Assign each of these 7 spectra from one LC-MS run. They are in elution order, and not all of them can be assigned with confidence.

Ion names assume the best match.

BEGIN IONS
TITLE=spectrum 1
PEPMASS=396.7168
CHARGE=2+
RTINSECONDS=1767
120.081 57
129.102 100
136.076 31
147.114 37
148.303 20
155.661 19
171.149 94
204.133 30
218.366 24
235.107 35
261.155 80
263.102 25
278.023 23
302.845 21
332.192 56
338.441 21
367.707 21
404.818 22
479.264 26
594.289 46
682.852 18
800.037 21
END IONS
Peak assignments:
120.08 → imm(F)
129.10 → y1-18
147.11 → y1
171.15 → a2
204.13 → y2
235.11 → DF-28 internal
261.16 → y3
263.10 → DF internal
332.19 → y4
479.26 → y5
594.29 → y6
Candidate peptides:
- VVDFAGGK - 0.99
Measured neutral mass: 791.419 Da

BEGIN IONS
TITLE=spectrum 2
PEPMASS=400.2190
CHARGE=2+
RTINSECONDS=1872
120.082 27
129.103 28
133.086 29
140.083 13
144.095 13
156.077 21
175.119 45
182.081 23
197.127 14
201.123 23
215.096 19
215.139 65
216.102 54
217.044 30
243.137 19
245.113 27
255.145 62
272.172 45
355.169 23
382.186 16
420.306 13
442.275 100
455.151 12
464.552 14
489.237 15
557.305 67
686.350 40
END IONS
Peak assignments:
175.12 → y1
215.14 → a2
243.14 → b2
255.15 → y2-17
272.17 → y2
442.28 → y4
557.31 → y5
686.35 → y6
Candidate peptides:
- LEDGLPR - 0.99
Measured neutral mass: 798.423 Da

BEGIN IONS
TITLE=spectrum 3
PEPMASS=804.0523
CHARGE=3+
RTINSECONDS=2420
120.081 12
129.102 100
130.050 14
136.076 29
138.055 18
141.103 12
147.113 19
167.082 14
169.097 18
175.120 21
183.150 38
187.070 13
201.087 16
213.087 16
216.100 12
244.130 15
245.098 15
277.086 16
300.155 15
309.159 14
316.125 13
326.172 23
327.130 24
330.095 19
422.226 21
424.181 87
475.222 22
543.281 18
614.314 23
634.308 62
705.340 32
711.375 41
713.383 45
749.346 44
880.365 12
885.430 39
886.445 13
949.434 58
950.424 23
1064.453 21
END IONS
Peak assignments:
129.10 → y1-18
147.11 → y1
300.16 → AEV internal
309.16 → PPN internal
326.17 → b3-17
327.13 → PND internal
422.23 → y4
424.18 → PPND internal
475.22 → y9^2+
543.28 → b5
634.31 → y6
705.34 → y7
713.38 → b7
885.43 → y9-64
949.43 → y9
1064.45 → y10
Candidate peptides:
- VKDAEVAPPNDPIDPM(ox)APDSSTK - 0.75
- VKDAEVAPPNDPLDPM(ox)APDSSTK - 0.15
The I/L forms fit the peaks equally well.
Measured neutral mass: 2409.135 Da

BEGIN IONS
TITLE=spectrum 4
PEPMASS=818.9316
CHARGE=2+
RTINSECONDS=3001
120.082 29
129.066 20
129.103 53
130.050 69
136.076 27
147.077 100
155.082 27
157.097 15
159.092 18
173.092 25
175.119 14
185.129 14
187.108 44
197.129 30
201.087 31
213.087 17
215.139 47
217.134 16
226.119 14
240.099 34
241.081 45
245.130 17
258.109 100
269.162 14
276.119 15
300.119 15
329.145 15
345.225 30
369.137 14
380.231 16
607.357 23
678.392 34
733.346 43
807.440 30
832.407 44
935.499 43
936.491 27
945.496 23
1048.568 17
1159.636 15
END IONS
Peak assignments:
129.07 → y1-18
130.05 → y1-17
147.08 → y1
215.14 → a2
258.11 → y2-18
276.12 → y2
329.15 → y3-18
380.23 → PGPK internal
607.36 → PGPKQV internal
Candidate peptides:
- ELPGPKQVAEQLAEQ - 0.30
Measured neutral mass: 1635.849 Da

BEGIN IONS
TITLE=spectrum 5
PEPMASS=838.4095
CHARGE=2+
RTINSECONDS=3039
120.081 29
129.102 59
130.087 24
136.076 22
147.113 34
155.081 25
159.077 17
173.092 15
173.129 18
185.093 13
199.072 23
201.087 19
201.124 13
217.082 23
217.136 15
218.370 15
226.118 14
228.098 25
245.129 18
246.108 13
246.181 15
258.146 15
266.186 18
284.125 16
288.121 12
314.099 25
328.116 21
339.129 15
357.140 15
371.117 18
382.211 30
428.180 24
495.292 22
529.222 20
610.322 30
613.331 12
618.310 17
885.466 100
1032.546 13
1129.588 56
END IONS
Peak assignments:
120.08 → imm(F)
129.10 → y1-18
130.09 → y1-17
147.11 → y1
155.08 → PG internal
159.08 → b2
173.09 → AT internal
199.07 → SE-18 internal
201.09 → EA internal
217.08 → SE internal
217.14 → PF-28 internal
228.10 → b3-18
245.13 → PF internal
246.11 → b3
258.15 → y2-18
288.12 → SEA internal
357.14 → b4-18
382.21 → PGLN internal
428.18 → b5-18
495.29 → PGLNI internal
529.22 → b6-18
610.32 → PGLNID internal
618.31 → y5
885.47 → y8
1032.55 → y9
1129.59 → y10
Candidate peptides:
- TGSEATPFPGLNIDEK - 0.90
Measured neutral mass: 1674.804 Da

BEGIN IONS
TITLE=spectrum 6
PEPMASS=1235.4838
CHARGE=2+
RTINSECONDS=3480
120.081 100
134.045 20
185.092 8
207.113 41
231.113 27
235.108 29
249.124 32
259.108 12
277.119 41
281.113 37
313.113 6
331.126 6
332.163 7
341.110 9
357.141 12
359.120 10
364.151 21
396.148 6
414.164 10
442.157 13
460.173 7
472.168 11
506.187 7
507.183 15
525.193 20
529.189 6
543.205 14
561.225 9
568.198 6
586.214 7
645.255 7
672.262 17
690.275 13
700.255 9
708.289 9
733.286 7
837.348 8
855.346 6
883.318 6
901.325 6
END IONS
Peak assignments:
120.08 → imm(F)
134.05 → y1
185.09 → PS internal
207.11 → SF-28 internal
231.11 → TF-18 internal
235.11 → SF internal
249.12 → TF internal
259.11 → FE-18 internal
277.12 → FE internal
281.11 → y2
331.13 → a4
341.11 → b4-18
357.14 → PSGD internal
359.12 → b4
364.15 → SFE internal
442.16 → b5-18
460.17 → b5
472.17 → PSGDD internal
529.19 → PSGDDG internal
543.21 → b6-18
561.23 → b6
690.28 → b7-18
708.29 → b7
837.35 → b8-18
855.35 → b8
Candidate peptides:
- EGGDTTFFGGPSGDDGGNSASFEFD - 0.90
Measured neutral mass: 2468.953 Da

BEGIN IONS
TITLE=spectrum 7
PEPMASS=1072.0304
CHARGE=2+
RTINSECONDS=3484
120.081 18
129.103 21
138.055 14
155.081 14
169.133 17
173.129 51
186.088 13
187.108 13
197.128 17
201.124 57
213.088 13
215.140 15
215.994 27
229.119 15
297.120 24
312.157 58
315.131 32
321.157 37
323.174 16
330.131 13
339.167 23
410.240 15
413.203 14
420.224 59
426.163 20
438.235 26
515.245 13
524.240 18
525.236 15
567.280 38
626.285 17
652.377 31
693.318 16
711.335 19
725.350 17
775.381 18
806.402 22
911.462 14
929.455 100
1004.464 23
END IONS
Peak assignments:
120.08 → imm(F)
173.13 → a2
201.12 → b2
297.12 → EGQ-18 internal
312.16 → b3-18
315.13 → EGQ internal
339.17 → PGPS internal
413.20 → PSVE internal
438.24 → PGPSV internal
515.25 → b5
567.28 → PGPSVE internal
725.35 → b7-18
775.38 → y8
929.46 → y10
1004.46 → b9
Candidate peptides:
- TVEGQEVNFPLPGPSVEGSLS - 0.80
Measured neutral mass: 2142.046 Da

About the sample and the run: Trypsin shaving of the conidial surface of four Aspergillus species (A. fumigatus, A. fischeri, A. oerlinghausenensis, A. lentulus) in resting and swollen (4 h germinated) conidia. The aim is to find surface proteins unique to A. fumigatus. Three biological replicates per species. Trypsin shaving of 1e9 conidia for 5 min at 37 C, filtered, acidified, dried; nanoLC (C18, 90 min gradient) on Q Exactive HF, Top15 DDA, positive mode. Experimental condition: material: conidial surface peptides (trypsin shaving); medium: potato dextrose agar. enzyme=trypsin. The mass spectrometer was Q Exactive HF.